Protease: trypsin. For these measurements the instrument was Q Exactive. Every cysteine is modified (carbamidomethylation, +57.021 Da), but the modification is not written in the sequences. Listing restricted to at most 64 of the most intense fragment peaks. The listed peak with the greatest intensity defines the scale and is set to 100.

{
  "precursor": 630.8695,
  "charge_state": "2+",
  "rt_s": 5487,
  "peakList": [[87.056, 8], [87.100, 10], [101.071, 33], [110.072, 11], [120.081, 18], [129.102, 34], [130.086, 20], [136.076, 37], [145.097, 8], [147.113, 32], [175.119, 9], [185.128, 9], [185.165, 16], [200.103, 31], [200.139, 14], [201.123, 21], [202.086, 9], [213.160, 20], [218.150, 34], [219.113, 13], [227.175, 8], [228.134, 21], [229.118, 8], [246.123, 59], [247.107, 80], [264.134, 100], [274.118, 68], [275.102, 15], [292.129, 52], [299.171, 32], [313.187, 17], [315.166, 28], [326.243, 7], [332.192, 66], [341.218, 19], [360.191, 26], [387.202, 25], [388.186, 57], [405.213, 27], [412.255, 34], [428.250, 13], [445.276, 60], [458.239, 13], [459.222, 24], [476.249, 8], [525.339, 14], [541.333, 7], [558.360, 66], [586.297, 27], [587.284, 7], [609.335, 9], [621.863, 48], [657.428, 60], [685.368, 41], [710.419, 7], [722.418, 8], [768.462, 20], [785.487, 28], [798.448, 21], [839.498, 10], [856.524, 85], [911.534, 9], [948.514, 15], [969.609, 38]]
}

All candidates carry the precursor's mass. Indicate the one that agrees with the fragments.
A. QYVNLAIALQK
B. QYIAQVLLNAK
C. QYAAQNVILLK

QYIAQVLLNAK, option B. The number of matched b and y ions is 3 for A, 12 for B and 3 for C.

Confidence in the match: very high
Peak assignments:
m/z 87.056: imm. N
m/z 101.071: a1
m/z 129.102: y1-H2O
m/z 130.086: y1-NH3
m/z 136.076: imm. Y
m/z 147.113: y1
m/z 185.128: internal-IA
m/z 185.165: internal-VL-CO
m/z 200.103: internal-AQ
m/z 200.139: y2-H2O
m/z 201.123: y2-NH3
m/z 213.160: internal-VL
m/z 218.150: y2
m/z 227.175: internal-LL
m/z 228.134: internal-QV
m/z 264.134: a2
m/z 274.118: b2-H2O
m/z 275.102: b2-NH3
m/z 292.129: b2
m/z 299.171: internal-AQV
m/z 313.187: internal-IAQ
m/z 315.166: y3-NH3
m/z 326.243: internal-VLL
m/z 332.192: y3
m/z 341.218: internal-QVL
m/z 387.202: b3-H2O
m/z 388.186: b3-NH3
m/z 405.213: b3
m/z 412.255: internal-IAQV
m/z 428.250: y4-NH3
m/z 445.276: y4
m/z 458.239: b4-H2O
m/z 459.222: b4-NH3
m/z 476.249: b4
m/z 541.333: y5-NH3
m/z 558.360: y5
m/z 586.297: b5-H2O
m/z 587.284: b5-NH3
m/z 621.863: precursor-H2O++
m/z 657.428: y6
m/z 685.368: b6-H2O
m/z 768.462: y7-NH3
m/z 785.487: y7
m/z 798.448: b7-H2O
m/z 839.498: y8-NH3
m/z 856.524: y8
m/z 911.534: b8-H2O
m/z 969.609: y9